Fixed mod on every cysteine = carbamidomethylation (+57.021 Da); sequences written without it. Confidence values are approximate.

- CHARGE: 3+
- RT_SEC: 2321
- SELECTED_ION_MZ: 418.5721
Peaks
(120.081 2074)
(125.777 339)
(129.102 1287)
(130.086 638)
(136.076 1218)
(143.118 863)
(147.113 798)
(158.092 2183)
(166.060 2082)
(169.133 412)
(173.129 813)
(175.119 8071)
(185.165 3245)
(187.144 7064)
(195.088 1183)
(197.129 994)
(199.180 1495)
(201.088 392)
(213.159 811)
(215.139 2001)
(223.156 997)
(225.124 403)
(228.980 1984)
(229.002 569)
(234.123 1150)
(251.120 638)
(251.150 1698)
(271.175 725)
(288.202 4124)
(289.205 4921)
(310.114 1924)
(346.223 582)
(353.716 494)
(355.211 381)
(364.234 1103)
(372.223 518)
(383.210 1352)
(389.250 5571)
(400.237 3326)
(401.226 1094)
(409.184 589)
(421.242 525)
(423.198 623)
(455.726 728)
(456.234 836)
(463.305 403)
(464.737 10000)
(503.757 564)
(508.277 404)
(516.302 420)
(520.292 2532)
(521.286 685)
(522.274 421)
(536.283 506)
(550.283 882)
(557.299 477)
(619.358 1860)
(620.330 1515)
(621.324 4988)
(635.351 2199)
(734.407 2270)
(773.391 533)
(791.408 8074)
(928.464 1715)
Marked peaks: nothing assigned
Best candidate: unidentified
Observed mass: 1252.694 Da

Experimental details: Sample details: organism: Metallosphaera javensis; material: whole cells; treatment: none (host monoculture). Digestion: trypsin. MS/MS on Orbitrap Exploris 480, fragmentation by HCD.